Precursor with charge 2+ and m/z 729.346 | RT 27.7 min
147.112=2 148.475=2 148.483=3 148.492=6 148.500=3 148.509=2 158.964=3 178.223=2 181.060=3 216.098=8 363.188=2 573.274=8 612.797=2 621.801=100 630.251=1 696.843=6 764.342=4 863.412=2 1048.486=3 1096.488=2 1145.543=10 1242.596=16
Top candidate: SQPPGQVGSQESEK [high, 99%]
PTMs: none
Molecular formula: C59H96N18O25
Theoretical neutral mass: 1456.6794 Da
Share of listed intensity explained: 82%
Bond coverage: 7 of 13
Observed mass: 1456.677 Da
Fragment ions: 621.80 [y(12)²⁺] | 1242.60 [y(12)] | 1145.54 [y(11)] | 573.27 [y(11)²⁺] | 216.10 [b(2)] | 764.34 [y(7)] | 1048.49 [y(10)] | 612.80 [y(12)-H2O²⁺] | 863.41 [y(8)] | 147.11 [y(1)] | 363.19 [y(3)]

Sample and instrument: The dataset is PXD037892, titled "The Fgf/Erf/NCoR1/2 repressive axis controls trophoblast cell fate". Species of origin: Mus musculus. Recorded for this sample: strain: TSGFP trophoblast stem cell line; material: trophoblast stem cells; genotype: Tbl1x-3xFlag overexpression; treatment: PD0325901; dose: 3 µM; extract: anti-FLAG co-immunoprecipitation of nuclear extract, on-bead digest; method: Orbitrap Fusion Lumos. Digestion was done with trypsin. Fragmentation used: HCD.